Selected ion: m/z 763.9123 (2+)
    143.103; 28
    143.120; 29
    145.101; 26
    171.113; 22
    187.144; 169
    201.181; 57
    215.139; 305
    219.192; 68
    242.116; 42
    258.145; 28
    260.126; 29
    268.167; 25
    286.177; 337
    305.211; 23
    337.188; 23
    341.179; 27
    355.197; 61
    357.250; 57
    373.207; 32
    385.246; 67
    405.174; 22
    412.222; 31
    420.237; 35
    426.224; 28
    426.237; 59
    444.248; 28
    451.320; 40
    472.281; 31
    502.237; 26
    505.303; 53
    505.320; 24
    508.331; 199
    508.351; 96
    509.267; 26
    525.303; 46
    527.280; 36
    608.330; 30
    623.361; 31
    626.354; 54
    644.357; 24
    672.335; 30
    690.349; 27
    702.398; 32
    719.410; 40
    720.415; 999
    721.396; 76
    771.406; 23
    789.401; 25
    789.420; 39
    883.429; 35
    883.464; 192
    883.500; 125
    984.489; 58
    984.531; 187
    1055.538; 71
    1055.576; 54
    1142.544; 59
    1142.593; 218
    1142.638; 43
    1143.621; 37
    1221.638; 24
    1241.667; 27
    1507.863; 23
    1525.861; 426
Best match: TLAVSATYPDGK(itraq8) (very strong)
PTMs: an iTRAQ 8-plex tag on K12; Molecular formula: C61[13C]7H111N16[15N]O22; Precursor error: -12.7 ppm; Matched intensity: 59%; Bonds covered: 10 of 11; Source protein: Lectin (Ahy_B09g098987, A0A444XSL0); Residues: 200-211; Measured neutral mass: 1525.810 Da; Residues the ladder does not order: T1-L2
Annotated peaks: 171.113 [AV internal]; 187.144 [a(2)]; 215.139 [b(2)]; 242.116 [SAT-H2O internal]; 258.145 [AVS internal]; 260.126 [SAT internal]; 268.167 [b(3)-H2O]; 286.177 [b(3)]; 305.211 [cleaved tag]; 357.250 [a(4)]; 385.246 [b(4)]; 451.320 [y(1)]; 472.281 [b(5)]; 508.331 [y(2)]; 525.303 [b(6)-H2O]; 623.361 [y(3)]; 626.354 [b(7)-H2O]; 644.357 [b(7)]; 702.398 [y(4)-H2O]; 720.415 [y(4)]; 789.420 [b(8)-H2O]; 984.531 [y(6)]; 1055.576 [y(7)]; 1142.593 [y(8)]; 1241.667 [y(9)]

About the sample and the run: Source organism: Arachis hypogaea. Sample details: run type: fraction series; material: shell; extract: high-pH reversed-phase peptide fraction; itraq channels: mixed treatment conditions. Proteins were subjected to digestion with trypsin. Acquisition instrument: TripleTOF 5600.